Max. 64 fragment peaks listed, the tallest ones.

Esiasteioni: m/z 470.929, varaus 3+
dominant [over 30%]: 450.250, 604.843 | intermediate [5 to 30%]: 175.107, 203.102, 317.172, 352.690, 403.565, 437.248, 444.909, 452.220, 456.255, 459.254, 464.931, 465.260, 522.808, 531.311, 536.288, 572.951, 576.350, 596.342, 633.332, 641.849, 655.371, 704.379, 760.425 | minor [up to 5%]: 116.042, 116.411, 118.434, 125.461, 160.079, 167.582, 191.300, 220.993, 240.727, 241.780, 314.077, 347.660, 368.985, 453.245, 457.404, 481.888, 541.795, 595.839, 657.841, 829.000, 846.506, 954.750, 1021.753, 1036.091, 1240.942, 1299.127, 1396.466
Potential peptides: {"TTFTKKAPFQNK": 0.99}
Molecular formula: C65H103N17O18
Calculated monoisotopic mass: 1409.7667 Da
Cleavages seen: 6 of 11
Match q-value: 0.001
Precursor neutral mass: 1409.765 Da
Stretches of unproven order: T4-K6, F9-K12
Ion assignments:
536.288  y4
633.332  y5
317.172  y5^2
704.379  y6
352.690  y6^2
531.311  y9^2
604.843  y10^2
403.565  y10^3
655.371  y11^2
437.248  y11^3
203.102  b2
595.839  y10-H2O^2
760.425  b7-H2O
175.107  a2
464.931  precursor-H2O^3
465.260  precursor-NH3^3

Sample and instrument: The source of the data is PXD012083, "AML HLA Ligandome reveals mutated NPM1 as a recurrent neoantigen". In terms of species, the sample is from Homo sapiens. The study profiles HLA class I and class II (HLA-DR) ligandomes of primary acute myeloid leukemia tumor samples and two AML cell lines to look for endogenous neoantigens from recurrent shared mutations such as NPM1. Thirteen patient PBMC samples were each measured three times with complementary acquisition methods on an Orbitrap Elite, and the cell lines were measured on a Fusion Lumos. Digestion protocol: none (no protease). Spectra were acquired by CID fragmentation.